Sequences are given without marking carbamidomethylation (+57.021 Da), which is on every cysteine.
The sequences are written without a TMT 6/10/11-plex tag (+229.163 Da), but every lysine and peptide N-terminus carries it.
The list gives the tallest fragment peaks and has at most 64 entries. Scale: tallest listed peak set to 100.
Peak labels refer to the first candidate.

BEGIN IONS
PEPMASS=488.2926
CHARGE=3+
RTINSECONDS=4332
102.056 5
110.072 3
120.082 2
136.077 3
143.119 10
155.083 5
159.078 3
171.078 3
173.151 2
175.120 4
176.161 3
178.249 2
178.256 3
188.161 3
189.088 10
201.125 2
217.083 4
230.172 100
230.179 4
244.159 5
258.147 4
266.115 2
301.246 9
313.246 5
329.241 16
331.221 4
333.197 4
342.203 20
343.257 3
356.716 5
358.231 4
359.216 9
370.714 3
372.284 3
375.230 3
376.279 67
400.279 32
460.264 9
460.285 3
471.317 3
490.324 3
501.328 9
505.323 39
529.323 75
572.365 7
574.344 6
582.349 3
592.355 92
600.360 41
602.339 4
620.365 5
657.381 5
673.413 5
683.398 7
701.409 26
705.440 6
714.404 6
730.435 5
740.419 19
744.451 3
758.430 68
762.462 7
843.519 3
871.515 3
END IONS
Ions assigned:
ion	m/z
y_1	376.279
y_2	505.323
y_3	592.355
y_4	705.440
y_5	762.462
b_1	329.241
b_2	400.279
b_3	529.323
b_4	600.360
b_5	701.409
b_6	758.430
b_7	871.515
y_2-H2O++	244.159
y_3-H2O	574.344
y_5-H2O	744.451
b_4-H2O	582.349
b_5-H2O	683.398
b_6-H2O	740.419
a_1	301.246
a_2	372.284
a_3	501.328
a_4	572.365
a_5	673.413
a_6	730.435
a_7	843.519
internal-TG	159.078
internal-SE-CO	189.088
internal-LS	201.125
internal-SE	217.083
internal-GLS	258.147
imm E	102.056
tag ion	230.172
Ranked matches:
#1 VAEATGLSEK [very strong]
PTMs: only the fixed ones
Matched intensity: 82%
Bonds covered: 9 of 9
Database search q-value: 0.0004
Protein: Transposase (Dhaf_1931, B8FR56)
Position in protein: 292-301
Protein's organism: Desulfitobacterium hafniense
Residues whose order the peaks leave open: none

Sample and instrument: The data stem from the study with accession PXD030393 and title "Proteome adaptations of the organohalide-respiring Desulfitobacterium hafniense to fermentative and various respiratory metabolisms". The biological source of the sample is Desulfitobacterium hafniense DCB-2. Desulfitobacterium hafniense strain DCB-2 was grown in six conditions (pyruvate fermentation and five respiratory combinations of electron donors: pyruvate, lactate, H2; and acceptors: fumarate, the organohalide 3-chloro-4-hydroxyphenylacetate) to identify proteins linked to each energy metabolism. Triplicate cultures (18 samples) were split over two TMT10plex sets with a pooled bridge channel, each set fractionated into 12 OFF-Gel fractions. Conditions of this sample: strain: DCB-2; material: cells; extract: OFF-Gel peptide fraction; fraction: 02. Cleaved with trypsin. Tandem mass spectra were obtained on Orbitrap Fusion Lumos by means of HCD fragmentation.